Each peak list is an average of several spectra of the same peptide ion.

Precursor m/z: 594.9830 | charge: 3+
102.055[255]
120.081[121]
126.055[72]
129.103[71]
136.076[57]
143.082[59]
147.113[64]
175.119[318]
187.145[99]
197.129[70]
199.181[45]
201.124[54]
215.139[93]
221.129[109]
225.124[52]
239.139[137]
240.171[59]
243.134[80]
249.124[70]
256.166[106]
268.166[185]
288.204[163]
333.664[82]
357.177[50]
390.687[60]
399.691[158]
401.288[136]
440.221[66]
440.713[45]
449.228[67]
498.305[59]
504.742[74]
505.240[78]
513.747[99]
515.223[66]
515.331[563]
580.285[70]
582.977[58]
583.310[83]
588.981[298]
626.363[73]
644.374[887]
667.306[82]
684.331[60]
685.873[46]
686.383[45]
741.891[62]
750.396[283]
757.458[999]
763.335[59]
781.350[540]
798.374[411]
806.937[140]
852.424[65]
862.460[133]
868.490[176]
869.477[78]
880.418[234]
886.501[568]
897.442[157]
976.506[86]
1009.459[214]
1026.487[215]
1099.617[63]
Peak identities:
  102.055 imm(E)
  143.082 a1
  175.119 y1
  215.139 internal LE-CO
  225.124 internal LE-H2O
  243.134 internal LE
  256.166 a2
  288.204 y2
  333.664 b5-H2O 2+
  357.177 internal LEN
  390.687 b6-H2O 2+
  399.691 b6 2+
  401.288 y3
  440.221 b7-H2O 2+
  440.713 b7-NH3 2+
  449.228 b7 2+
  498.305 y4-NH3
  504.742 b8-H2O 2+
  505.240 b8-H2O 2+ isotope
  513.747 b8 2+
  515.223 internal ERDN
  515.331 y4
  588.981 parent-H2O 3+
  626.363 y5-H2O
  644.374 y5
  667.306 b5-NH3
  684.331 b5
  685.873 y11 2+
  686.383 y11 2+ isotope
  750.396 y12 2+
  757.458 y6
  781.350 b6-NH3
  798.374 b6
  806.937 y13 2+
  868.490 y7-H2O
  869.477 y7-NH3
  880.418 b7-NH3
  886.501 y7
  897.442 b7
  1009.459 b8-NH3
  1026.487 b8
  1099.617 y9
Proposed peptide: (ac)-QLERDNVELENLIR
Probability correct: 0.99
Lower-ranked matches: n/a
Mods: acetylation on the N-terminus | Monoisotopic mass: 1781.9272 Da | Intensity explained: 82% | Backbone bonds with an ion: 12 of 13 | Order not shown by the fragments: R4-D5

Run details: The sample analysed here came from Homo sapiens. The spectra were recorded with HCD fragmentation.